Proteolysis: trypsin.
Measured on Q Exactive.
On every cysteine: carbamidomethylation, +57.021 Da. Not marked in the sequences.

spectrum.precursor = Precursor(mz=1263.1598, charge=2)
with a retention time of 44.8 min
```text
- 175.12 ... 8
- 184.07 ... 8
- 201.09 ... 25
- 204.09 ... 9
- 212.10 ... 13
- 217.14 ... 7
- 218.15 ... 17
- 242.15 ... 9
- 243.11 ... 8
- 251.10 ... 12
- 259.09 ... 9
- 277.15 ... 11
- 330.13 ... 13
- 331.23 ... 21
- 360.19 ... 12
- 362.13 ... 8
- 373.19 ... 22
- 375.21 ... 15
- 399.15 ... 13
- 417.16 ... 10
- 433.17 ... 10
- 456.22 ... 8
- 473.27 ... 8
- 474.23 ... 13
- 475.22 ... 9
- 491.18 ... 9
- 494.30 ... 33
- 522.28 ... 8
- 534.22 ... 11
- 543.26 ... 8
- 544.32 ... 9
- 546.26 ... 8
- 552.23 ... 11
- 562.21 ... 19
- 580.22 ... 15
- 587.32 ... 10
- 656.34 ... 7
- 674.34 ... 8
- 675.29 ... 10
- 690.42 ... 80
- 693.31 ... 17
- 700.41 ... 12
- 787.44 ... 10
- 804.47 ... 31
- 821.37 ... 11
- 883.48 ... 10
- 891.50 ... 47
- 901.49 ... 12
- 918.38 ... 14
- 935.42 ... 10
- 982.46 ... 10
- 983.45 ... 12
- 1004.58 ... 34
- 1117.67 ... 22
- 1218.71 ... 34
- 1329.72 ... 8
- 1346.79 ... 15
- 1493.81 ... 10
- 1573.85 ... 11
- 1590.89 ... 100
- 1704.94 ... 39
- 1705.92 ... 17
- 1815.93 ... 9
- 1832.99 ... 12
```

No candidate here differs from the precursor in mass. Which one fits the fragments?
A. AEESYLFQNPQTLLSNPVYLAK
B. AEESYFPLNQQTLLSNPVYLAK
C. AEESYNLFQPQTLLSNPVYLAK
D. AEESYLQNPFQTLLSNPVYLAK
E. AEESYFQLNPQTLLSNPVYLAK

Option: D; peptide: AEESYLQNPFQTLLSNPVYLAK. Count the b and y ions that match: 16 for A, 14 for B, 14 for C, 21 for D and 14 for E.

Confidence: 90%
Marked peaks: 218.15 -> y2 | 331.23 -> y3 | 494.30 -> y4 | 690.42 -> y6 | 804.47 -> y7 | 891.50 -> y8 | 1004.58 -> y9 | 1117.67 -> y10 | 1218.71 -> y11 | 1346.79 -> y12 | 1493.81 -> y13 | 1590.89 -> y14 | 1704.94 -> y15 | 1832.99 -> y16 | 201.09 -> b2 | 330.13 -> b3 | 417.16 -> b4 | 580.22 -> b5 | 693.31 -> b6 | 821.37 -> b7 | 935.42 -> b8 | 787.44 -> y7-NH3 | 1329.72 -> y12-NH3 | 1573.85 -> y14-NH3 | 1815.93 -> y16-NH3 | 399.15 -> b4-H2O | 562.21 -> b5-H2O | 675.29 -> b6-H2O | 918.38 -> b8-NH3 | 212.10 -> NP internal | 242.15 -> LQ internal | 243.11 -> QN internal | 251.10 -> SY internal | 259.09 -> EE internal | 277.15 -> YL internal | 360.19 -> PVY internal | 373.19 -> PFQ internal | 473.27 -> PVYL internal | 474.23 -> PFQT internal | 544.32 -> PVYLA internal | 587.32 -> PFQTL internal